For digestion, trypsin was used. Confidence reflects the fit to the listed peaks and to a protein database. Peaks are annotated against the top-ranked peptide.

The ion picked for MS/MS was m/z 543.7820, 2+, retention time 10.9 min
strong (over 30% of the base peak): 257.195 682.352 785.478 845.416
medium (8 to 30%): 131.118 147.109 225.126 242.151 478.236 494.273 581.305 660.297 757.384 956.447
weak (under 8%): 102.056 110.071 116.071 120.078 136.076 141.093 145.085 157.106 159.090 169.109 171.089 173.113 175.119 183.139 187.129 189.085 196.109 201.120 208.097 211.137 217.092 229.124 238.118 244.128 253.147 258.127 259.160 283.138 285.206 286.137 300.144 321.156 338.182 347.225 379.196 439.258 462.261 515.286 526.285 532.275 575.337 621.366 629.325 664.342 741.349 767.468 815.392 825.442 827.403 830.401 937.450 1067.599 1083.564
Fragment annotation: imm. Y 136.08, y(1) 175.12, b(2)-NH3 225.13, b(2) 242.15, int SGV 244.13, y(2)-NH3 321.16, y(2) 338.18, y(8)-H2O 2+ 478.24, y(4) 494.27, y(5) 581.31, y(6)-H2O 664.34, y(6) 682.35, y(7)-H2O 827.40, y(7) 845.42, y(8)-NH3 956.45
Candidate: LQYTSGVYR - 99%
PTMs: none
Molecular formula: C49H75N13O15
Calculated mass: 1085.5506 Da
Backbone bonds with an ion: 6 of 8
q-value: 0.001
Measured neutral mass: 1085.549 Da